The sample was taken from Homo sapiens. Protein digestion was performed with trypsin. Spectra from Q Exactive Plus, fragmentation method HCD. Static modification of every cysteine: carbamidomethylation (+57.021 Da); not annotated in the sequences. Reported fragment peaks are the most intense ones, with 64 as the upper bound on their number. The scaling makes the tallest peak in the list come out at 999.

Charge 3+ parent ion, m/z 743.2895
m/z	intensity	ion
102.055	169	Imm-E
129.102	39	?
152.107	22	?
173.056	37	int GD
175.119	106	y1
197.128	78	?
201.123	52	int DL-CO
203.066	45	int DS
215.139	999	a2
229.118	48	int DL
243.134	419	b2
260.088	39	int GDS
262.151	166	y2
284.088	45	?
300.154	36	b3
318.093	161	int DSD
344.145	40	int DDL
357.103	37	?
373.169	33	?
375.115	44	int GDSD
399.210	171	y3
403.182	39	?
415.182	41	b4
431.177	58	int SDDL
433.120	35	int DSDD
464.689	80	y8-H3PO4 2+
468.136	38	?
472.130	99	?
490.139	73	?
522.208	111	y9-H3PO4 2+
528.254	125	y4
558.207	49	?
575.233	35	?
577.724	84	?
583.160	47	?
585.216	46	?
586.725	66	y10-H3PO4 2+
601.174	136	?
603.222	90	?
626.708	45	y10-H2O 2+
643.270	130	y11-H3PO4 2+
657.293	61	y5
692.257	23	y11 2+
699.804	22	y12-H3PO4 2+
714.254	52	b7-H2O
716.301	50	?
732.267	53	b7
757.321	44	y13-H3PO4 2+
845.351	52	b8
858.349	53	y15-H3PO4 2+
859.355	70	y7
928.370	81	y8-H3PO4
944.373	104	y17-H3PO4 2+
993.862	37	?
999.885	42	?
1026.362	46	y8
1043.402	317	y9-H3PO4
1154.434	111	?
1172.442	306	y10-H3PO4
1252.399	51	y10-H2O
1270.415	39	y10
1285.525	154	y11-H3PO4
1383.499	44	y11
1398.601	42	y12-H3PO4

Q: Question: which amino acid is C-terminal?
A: The residue is arginine (R).

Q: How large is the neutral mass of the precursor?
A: 2226.847 Da, calculated as (m/z − 1.00728) × 3.

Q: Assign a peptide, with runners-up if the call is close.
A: LEGDSDDLLEDS(+79.97)DSEEHSR
Estimated probability: 95%